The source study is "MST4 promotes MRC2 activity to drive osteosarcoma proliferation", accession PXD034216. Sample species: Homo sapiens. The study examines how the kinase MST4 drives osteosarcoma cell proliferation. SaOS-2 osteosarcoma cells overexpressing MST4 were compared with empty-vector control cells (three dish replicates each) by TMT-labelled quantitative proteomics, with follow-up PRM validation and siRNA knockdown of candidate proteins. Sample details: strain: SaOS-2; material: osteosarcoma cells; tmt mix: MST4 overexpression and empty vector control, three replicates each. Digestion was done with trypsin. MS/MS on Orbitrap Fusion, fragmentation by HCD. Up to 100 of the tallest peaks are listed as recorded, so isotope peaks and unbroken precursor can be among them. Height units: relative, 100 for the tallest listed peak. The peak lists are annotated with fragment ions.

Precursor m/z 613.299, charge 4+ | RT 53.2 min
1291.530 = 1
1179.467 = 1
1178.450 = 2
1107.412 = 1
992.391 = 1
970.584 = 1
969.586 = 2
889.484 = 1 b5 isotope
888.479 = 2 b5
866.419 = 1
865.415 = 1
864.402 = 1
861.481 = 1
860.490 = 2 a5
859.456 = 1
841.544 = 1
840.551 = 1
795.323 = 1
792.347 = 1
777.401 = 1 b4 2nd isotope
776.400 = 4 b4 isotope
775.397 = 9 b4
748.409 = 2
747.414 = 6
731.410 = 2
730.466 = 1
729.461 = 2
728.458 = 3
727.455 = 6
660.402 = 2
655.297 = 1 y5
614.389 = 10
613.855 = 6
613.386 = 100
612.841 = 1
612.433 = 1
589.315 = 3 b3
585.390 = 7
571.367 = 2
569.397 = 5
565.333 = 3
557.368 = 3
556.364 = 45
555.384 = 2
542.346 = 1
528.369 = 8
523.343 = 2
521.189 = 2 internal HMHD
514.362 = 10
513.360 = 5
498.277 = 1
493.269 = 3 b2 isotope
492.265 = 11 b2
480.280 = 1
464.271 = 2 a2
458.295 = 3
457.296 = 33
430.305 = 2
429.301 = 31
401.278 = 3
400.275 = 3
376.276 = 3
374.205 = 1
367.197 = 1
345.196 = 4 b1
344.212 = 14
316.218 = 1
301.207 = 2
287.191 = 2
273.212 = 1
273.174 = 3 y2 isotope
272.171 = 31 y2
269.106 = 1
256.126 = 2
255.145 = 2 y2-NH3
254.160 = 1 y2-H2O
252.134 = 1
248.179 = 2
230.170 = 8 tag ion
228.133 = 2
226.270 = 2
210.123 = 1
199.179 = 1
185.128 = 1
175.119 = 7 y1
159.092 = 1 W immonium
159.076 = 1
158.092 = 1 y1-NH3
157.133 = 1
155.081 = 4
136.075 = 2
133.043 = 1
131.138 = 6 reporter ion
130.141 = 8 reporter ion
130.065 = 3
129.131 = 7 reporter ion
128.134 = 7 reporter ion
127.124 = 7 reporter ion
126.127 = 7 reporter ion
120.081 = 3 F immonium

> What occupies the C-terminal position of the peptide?
R = arginine.

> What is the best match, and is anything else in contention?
{"[TMT6plex]-DFPWILADEQDVHMHDPR": "99%"}

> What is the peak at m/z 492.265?
Assignment for m/z 492.265: b2, i.e. the first 2 residues (DF), charge 1+.

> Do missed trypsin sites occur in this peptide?
The peptide contains none.